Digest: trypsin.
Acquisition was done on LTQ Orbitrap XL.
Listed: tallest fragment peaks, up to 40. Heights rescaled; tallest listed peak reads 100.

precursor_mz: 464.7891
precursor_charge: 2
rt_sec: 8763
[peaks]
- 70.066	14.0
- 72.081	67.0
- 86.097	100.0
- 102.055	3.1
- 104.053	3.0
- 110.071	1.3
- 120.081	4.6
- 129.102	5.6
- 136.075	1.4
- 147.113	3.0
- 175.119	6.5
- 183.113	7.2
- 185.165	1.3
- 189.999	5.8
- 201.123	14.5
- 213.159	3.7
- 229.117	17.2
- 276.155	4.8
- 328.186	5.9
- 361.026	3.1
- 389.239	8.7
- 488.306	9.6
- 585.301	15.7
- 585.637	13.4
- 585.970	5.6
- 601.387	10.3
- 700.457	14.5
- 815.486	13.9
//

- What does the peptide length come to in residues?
  Peptide length = 8 residues.

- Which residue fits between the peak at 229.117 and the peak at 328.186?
  Taking the difference yields 99.069, in agreement with valine (V), residue mass 99.068.

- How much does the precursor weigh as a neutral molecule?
  927.564 Da, from (m/z − 1.00728) × 2.

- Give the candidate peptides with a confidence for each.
  * LDVLVLEK (prob. 98%)

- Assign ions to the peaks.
  72.081 -> imm. V, 86.097 -> imm. L/I, 102.055 -> imm. E, 129.102 -> y1-H2O, 147.113 -> y1, 185.165 -> VL-CO internal, 201.123 -> a2, 213.159 -> VL internal, 229.117 -> b2, 276.155 -> y2, 328.186 -> b3, 389.239 -> y3, 488.306 -> y4, 601.387 -> y5, 700.457 -> y6, 815.486 -> y7

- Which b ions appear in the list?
  b2 and b3.

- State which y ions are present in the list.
  y1, y2, y3, y4, y5, y6 and y7.

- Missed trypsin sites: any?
  Missed sites: 0.